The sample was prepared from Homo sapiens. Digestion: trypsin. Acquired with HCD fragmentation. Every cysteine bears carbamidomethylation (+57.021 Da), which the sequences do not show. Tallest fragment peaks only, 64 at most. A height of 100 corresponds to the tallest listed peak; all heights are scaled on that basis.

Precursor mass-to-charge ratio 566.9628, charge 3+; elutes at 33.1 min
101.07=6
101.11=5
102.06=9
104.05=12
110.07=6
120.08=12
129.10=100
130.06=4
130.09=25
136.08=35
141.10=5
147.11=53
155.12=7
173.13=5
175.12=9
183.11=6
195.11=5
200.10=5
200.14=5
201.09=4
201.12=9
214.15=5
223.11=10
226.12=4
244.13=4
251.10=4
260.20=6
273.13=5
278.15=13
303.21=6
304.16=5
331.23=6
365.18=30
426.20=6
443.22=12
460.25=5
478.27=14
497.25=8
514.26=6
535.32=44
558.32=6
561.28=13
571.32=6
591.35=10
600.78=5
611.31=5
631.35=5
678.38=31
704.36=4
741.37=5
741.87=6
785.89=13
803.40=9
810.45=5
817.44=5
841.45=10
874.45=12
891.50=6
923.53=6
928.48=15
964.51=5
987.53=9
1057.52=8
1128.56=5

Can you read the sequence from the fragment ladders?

Neutral mass 1697.867 Da (precursor m/z 566.9628, 3+).

With water plus a proton (19.018) as the starting point, the y ladder from the C-terminus reads:
y1 147.11: +128.09 = K
y2 278.15: +131.04 = M
y3 365.18: +87.03 = S
y4 478.27: +113.09 = L/I
y5 591.35: +113.08 = L/I
y6 678.38: +87.03 = S
y7 841.45: +163.07 = Y
y8 928.48: +87.03 = S
y9 1057.52: +129.04 = E
y10 1128.56: +71.04 = A
Last y -> MH+ (whole peptide): 570.31 = a stretch that the mass alone does not identify

b series | from N-terminus | start H+ (1.007):
b2 200.14: +199.13 = possibly A + K
b4 443.22: +243.08 = possibly D + Q, or E + N
b5 571.32: +128.10 = K

These steps get as far as [199.13][243.08]KAESYSLLSMK, leaving the gaps open. Leu and Ile weigh the same, so both are written L.

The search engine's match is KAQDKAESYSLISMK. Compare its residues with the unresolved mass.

199.13 = KA (calculated 199.132)
243.08 = QD (calculated 243.086)
Peptide mass: 1697.866 Da (calculated).

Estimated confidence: 0.99
Peak labels: 129.10 -> y1-18, 147.11 -> y1, 136.08 -> Imm-Y, 678.38 -> y6, 365.18 -> y3, 130.09 -> y1-17, 928.48 -> y8, 478.27 -> y4, 278.15 -> y2, 785.89 -> y14^2, 561.28 -> parent-17^3, 443.22 -> b4, 104.05 -> Imm-M, 591.35 -> y5, 223.11 -> internal SY-28, 841.45 -> y7, 102.06 -> Imm-E, 201.12 -> internal SL, 1057.52 -> y9, 101.07 -> Imm-Q, 426.20 -> b4-17, 571.32 -> b5, 183.11 -> b2-17, 741.87 -> y13-18^2 M+1, 1128.56 -> y10, 200.14 -> b2, 611.31 -> b11^2, 741.37 -> y13-18^2, 173.13 -> internal SL-28, 101.11 -> a1, 200.10 -> internal AQ, 251.10 -> internal SY, 201.09 -> internal AE, 244.13 -> internal DK